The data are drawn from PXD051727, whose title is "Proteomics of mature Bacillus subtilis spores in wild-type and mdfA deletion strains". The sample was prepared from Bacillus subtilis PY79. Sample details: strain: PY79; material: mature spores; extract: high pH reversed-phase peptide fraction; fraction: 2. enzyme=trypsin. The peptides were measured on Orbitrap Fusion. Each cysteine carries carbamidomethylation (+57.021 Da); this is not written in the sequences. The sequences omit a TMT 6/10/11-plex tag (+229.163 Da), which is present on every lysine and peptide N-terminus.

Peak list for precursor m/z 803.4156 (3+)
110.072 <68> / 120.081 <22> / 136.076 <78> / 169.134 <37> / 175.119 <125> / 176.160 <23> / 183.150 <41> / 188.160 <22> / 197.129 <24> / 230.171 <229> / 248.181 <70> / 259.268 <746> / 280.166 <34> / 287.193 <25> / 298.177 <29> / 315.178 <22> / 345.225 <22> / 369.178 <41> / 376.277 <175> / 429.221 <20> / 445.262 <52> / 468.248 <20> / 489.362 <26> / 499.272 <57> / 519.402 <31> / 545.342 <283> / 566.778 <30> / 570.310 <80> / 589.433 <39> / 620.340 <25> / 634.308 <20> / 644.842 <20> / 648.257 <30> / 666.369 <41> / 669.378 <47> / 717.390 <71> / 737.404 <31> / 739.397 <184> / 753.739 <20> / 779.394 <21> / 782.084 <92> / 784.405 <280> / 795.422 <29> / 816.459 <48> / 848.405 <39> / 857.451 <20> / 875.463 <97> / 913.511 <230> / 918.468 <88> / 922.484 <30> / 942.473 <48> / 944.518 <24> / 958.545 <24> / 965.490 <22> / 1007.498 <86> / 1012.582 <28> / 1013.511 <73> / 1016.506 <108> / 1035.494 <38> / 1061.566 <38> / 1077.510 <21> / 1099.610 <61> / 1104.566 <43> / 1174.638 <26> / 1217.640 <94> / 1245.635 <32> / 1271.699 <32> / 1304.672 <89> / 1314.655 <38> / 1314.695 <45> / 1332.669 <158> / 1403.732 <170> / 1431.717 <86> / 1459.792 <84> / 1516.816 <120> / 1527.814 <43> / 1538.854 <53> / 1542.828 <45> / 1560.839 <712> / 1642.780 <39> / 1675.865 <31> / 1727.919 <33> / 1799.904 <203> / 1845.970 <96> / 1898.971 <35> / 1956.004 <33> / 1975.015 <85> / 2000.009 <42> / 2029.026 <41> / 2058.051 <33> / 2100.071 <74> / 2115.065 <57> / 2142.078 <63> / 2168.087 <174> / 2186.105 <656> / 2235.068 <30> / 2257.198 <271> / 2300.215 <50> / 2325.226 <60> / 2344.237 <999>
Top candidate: unknown
Measured neutral mass: 2407.225 Da